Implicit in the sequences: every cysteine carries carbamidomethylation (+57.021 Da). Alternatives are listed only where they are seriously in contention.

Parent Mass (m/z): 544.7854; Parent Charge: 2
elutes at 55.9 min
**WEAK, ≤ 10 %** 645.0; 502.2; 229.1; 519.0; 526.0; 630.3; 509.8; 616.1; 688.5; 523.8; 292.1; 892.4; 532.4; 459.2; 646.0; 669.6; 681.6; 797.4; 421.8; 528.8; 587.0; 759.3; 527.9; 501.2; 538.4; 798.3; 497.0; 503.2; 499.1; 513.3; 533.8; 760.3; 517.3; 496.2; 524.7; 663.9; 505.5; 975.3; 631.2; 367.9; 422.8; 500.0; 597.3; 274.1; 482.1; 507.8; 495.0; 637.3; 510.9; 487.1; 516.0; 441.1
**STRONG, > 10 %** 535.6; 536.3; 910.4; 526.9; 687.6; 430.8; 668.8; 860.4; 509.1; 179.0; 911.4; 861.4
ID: LDTEKPLIC - confident, 99%
Formula: C47H81N11O16S | Calculated mass: 1087.5583 Da | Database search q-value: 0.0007 | Neutral mass: 1087.556 Da
Fragment assignments: 179.0 is y1, 229.1 is b2, 274.1 is y2-H2O, 292.1 is y2, 430.8 is y7 2+, 441.1 is b4-H2O, 459.2 is b4, 502.2 is y4, 503.2 is y4 isotope, 535.6 is precursor-H2O 2+, 630.3 is y5, 631.2 is y5 isotope, 759.3 is y6, 797.4 is b7, 860.4 is y7, 861.4 is y7 isotope, 892.4 is b8-H2O, 910.4 is b8, 911.4 is b8 isotope

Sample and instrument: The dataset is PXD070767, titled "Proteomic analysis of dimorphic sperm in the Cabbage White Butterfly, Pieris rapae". The biological material was derived from Pieris rapae rapae. Recorded for this sample: health: wild-caught adult male. Digestion was done with trypsin. Measured on Orbitrap Fusion Lumos (CID). Low-resolution MS/MS; allow 0.5 m/z on fragment masses.